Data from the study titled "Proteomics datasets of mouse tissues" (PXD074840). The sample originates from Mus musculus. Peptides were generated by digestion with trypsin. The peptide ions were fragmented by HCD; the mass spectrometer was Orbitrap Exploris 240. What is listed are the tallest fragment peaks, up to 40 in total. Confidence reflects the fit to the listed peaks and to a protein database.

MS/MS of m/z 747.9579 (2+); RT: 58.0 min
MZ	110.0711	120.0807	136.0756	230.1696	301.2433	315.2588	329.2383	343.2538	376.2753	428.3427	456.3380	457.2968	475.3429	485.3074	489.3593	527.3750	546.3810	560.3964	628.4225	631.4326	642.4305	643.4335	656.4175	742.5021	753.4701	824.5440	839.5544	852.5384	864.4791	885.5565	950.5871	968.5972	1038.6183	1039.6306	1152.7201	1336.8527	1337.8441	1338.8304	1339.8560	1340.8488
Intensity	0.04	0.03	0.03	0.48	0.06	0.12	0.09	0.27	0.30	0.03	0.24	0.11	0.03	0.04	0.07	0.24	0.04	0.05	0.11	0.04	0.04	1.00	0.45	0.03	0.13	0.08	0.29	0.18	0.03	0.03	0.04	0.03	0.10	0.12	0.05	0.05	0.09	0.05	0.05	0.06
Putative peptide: [+229.1629]-VQPFYAALK[+229.1629]
Conf.: 0.99
Other possibilities: none
PTMs: a TMT 6/10/11-plex tag on the N-terminus and a TMT 6/10/11-plex tag on K9; Molecular formula: C67[13C]8H117N13[15N]2O16; Calculated monoisotopic mass: 1493.9012 Da; Matched intensity: 26%; Bond coverage: 6 of 8; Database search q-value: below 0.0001; From protein: Gamma-butyrobetaine dioxygenase (Bbox1, Q924Y0); Position in protein: 307-315; Species: Mus musculus; Neutral mass: 1493.901 Da; Order not fixed by the main ion series: P3-Y5
Ion assignments: 376.2753 = y1+, 489.3593 = y2+, 560.3964 = y3+, 631.4326 = y4+, 1038.6183 = y7+, 329.2383 = b1+, 457.2968 = b2+, 864.4791 = b5+, 301.2433 = a1+, 120.0807 = imm. F, 136.0756 = imm. Y, 230.1696 = cleaved tag
Another precursor seems to contribute: [+229.1629]-LLAEPVPGIK[+229.1629] [z=2] - 456.3380 = b2+, 527.3750 = b3+, 546.3810 = y3+, 643.4335 = y4+, 656.4175 = b4+, 742.5021 = y5+, 753.4701 = b5+, 839.5544 = y6+, 852.5384 = b6+, 968.5972 = y7+, 1039.6306 = y8+, 1152.7201 = y9+